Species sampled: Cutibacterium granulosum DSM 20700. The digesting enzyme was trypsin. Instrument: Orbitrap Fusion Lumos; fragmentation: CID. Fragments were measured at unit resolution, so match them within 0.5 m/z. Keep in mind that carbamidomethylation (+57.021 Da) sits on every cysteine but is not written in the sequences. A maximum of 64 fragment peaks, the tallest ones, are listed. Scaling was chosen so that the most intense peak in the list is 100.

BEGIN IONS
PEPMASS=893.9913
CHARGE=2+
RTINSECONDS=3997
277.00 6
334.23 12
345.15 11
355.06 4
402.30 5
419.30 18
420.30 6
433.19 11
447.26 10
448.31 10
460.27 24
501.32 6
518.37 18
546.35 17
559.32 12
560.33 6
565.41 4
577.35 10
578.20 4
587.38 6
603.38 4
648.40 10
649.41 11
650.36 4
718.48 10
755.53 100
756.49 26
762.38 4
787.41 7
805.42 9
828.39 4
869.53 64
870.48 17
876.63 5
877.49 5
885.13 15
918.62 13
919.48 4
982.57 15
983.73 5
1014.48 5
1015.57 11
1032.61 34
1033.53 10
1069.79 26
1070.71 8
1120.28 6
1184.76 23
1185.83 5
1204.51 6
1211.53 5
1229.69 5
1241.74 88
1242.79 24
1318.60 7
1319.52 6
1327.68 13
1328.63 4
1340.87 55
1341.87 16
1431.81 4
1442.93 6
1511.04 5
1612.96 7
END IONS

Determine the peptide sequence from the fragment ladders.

The precursor, m/z 893.9913 with charge state 2+, has neutral mass 1785.968 Da.

Stepping through the y ions from the C-terminus, beginning from water plus a proton (19.018):
y ion 345.15: +326.13 = perhaps Y + Y
y ion 460.27: +115.12 = D
y ion 559.32: +99.05 = V
y ion 755.53: +196.21 = a gap that could be P + V
y ion 869.53: +114.00 = N
y ion 982.57: +113.04 = L/I
y ion 1069.79: +87.22 = S
y ion 1184.76: +114.97 = D
y ion 1241.74: +56.98 = G
y ion 1340.87: +99.13 = V
y ion 1511.04: +170.17 = a gap that could be A + V, or G + L/I
Between the last y ion and the whole peptide (MH+): 275.94 = a gap that could be E + F, or E + M(+15.99), or L/I + Y

b series read N-terminus first; origin at a proton (1.007):
b ion 334.23: +333.22 = a gap that could be F + W, or M(+15.99) + W
b ion 447.26: +113.03 = L/I
b ion 546.35: +99.09 = V
b ion 603.38: +57.03 = G
b ion 718.48: +115.10 = D
b ion 805.42: +86.94 = S
b ion 918.62: +113.20 = L/I
b ion 1032.61: +113.99 = N
b ion 1327.68: +295.07 = a gap, not read here
b ion 1442.93: +115.25 = D
b ion 1612.96: +170.03 = a gap that could be A + V, or G + L/I
Subtracting water and the last b ion from MH+: 156.00 = R

The complement of y 1511.04 lies 57.29 from b 334.23: G

So far the sequence reads {275.94}GLVGDSLN{196.21}VD{170.03}R, with masses in place of the unread parts. Mass does not tell L from I, so L stands for either.

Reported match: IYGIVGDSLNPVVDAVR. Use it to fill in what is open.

IY accounts for the 275.94 gap (calc. 276.147).
PV accounts for the 196.21 gap (calc. 196.121).
AV accounts for the 170.03 gap (calc. 170.106).
The whole peptide comes to 1785.962 Da, against 1785.968 measured.

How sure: 0.99
Annotation:
b3: 334.23
y3: 345.15
a4: 419.30
b4: 447.26
y4: 460.27
a5: 518.37
b5: 546.35
y5: 559.32
y5 iso1: 560.33
b6: 603.38
b7: 718.48
y7: 755.53
y7 iso1: 756.49
b8-H2O: 787.41
b8: 805.42
y8: 869.53
y8 iso1: 870.48
parent-H2O^2+: 885.13
b9: 918.62
b9 iso1: 919.48
y9: 982.57
y9 iso1: 983.73
b10-H2O: 1014.48
b10-NH3: 1015.57
b10: 1032.61
b10 iso1: 1033.53
y10: 1069.79
y10 iso1: 1070.71
y11: 1184.76
y11 iso1: 1185.83
y12: 1241.74
y12 iso1: 1242.79
b13: 1327.68
b13 iso1: 1328.63
y13: 1340.87
y13 iso1: 1341.87
b14: 1442.93
y15: 1511.04
b16: 1612.96